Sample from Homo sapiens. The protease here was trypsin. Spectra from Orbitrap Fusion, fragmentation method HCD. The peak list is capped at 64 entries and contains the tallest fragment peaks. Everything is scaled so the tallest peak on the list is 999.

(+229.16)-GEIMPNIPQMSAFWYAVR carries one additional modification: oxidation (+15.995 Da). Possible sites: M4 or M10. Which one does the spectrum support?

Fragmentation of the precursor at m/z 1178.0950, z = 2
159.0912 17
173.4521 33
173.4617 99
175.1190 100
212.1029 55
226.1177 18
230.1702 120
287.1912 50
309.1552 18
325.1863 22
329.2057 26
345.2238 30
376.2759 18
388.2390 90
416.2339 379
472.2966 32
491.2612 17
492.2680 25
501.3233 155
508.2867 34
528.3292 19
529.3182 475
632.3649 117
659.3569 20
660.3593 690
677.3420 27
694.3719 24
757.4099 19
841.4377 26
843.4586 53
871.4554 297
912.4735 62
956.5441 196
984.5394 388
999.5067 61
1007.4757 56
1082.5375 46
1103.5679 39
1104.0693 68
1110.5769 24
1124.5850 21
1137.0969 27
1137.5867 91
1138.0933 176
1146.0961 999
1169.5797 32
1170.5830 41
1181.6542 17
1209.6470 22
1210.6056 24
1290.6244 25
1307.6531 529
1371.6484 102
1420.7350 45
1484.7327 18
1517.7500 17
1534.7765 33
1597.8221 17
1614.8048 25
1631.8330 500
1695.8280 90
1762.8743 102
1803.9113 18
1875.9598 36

Answer: M10 ((+229.16)-GEIMPNIPQM(+15.99)SAFWYAVR). M10 fits b4 at 660.3593, b6 at 871.4554 and b7 at 984.5394; the alternative, M4, fails to.

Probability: 0.99
What each peak is: Imm-W = 159.0912, y1 = 175.1190, PN internal = 212.1029, PQ internal = 226.1177, whole tag = 230.1702, b1 = 287.1912, PNI internal = 325.1863, y3 = 345.2238, a2 = 388.2390, b2 = 416.2339, y4-NH3 = 491.2612, a3 = 501.3233, y4 = 508.2867, b3 = 529.3182, a4 = 632.3649, b4 = 660.3593, y5-NH3 = 677.3420, y5 = 694.3719, b5 = 757.4099, y6 = 841.4377, a6 = 843.4586, b6 = 871.4554, y7 = 912.4735, a7 = 956.5441, b7 = 984.5394, y8 = 999.5067, y9-CH4SO = 1082.5375, p-CH4SO 2+ = 1146.0961, p-NH3 2+ = 1169.5797, a9 = 1181.6542, b9 = 1209.6470, y10-CH4SO = 1210.6056, y11-CH4SO = 1307.6531, y11 = 1371.6484, y12-CH4SO = 1420.7350, y12 = 1484.7327, y13-CH4SO = 1534.7765, b13-CH4SO = 1597.8221, y14-CH4SO = 1631.8330, y14 = 1695.8280, y15-CH4SO = 1762.8743, y16-CH4SO = 1875.9598